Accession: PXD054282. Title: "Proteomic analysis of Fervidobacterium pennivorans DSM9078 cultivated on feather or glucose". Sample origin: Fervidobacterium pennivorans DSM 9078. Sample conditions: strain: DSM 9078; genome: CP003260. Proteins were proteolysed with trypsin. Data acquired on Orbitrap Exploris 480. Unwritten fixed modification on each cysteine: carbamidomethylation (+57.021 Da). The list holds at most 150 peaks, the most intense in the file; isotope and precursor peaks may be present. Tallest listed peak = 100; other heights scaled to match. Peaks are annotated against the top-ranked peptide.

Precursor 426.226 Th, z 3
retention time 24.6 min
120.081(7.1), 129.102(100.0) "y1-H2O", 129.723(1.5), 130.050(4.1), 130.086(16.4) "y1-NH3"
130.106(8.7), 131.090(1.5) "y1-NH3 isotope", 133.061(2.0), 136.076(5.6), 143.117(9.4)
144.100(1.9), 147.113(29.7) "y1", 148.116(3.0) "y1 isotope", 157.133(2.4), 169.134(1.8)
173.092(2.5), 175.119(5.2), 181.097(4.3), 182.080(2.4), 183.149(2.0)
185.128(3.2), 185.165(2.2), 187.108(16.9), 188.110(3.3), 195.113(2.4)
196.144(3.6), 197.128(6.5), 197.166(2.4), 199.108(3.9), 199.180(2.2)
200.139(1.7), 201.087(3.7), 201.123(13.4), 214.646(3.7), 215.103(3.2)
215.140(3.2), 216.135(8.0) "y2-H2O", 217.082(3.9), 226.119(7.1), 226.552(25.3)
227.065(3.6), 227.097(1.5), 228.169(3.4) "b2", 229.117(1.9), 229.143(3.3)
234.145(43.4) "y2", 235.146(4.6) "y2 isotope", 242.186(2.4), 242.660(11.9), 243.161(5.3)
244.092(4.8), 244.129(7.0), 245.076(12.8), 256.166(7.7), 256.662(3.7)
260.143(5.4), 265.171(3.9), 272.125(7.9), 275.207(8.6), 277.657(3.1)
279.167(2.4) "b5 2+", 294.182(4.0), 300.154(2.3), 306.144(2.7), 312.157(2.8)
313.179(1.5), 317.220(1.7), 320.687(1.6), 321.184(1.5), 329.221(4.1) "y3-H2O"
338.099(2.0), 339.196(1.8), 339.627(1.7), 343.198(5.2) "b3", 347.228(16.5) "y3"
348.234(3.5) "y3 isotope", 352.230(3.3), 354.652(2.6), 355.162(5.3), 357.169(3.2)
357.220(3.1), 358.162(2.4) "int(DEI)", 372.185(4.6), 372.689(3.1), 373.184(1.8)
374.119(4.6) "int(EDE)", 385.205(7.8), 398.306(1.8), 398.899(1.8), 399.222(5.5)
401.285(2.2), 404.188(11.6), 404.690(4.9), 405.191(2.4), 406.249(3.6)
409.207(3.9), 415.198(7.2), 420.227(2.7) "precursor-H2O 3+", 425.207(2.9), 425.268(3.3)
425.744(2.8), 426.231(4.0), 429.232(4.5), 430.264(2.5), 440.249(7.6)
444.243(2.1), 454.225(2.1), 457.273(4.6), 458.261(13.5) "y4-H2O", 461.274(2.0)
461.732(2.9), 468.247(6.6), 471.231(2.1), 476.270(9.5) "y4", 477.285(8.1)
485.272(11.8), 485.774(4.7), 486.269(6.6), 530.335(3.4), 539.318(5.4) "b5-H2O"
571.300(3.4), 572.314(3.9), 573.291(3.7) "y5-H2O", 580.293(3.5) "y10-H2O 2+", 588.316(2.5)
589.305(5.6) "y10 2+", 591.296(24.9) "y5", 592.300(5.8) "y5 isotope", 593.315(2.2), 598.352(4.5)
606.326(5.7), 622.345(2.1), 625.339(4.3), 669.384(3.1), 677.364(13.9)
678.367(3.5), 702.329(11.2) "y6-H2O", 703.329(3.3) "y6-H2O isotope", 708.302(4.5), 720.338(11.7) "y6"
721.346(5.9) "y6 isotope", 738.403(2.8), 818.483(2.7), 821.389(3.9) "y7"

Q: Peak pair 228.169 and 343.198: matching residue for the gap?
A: Here the gap is 115.029, a match for aspartate (D) with its residue mass of 115.027.

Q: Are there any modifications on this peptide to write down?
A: The answer is no.

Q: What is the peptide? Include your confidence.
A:
* VKDLTEDEISK 99%
Apparently also in the isolation window: KNEIIAEAMKK/3 at m/z 425.58, with 275.207 [y2], 372.185 [b3], 406.249 [y3], 477.285 [y4], 485.272 [b4], 598.352 [b5], 606.326 [y5], 677.364 [y6]